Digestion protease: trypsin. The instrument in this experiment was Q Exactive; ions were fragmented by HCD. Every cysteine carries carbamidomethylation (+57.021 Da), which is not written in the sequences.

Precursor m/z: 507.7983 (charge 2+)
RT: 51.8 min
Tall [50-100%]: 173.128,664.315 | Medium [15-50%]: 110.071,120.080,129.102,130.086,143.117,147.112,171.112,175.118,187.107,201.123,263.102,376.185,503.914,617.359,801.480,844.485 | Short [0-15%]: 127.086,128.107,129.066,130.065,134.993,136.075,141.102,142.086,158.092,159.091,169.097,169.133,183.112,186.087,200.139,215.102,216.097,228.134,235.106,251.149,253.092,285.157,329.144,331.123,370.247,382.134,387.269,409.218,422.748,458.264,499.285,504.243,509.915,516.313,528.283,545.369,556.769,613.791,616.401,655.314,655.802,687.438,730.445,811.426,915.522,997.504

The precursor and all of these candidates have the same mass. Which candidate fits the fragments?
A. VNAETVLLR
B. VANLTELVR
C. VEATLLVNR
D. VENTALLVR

It's B: VANLTELVR. Tally of matched b and y ions: 6 for A, 12 for B, 3 for C and 4 for D.

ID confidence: 0.99
Peaks accounted for:
617.359,y5+
844.485,y7+
143.117,a2+
171.112,b2+
175.118,y1+
915.522,y8+
285.157,b3+
730.445,y6+
516.313,y4+
499.285,b5+
158.092,y1-NH3+
458.264,y8++
387.269,y3+
422.748,y7++
370.247,y3-NH3+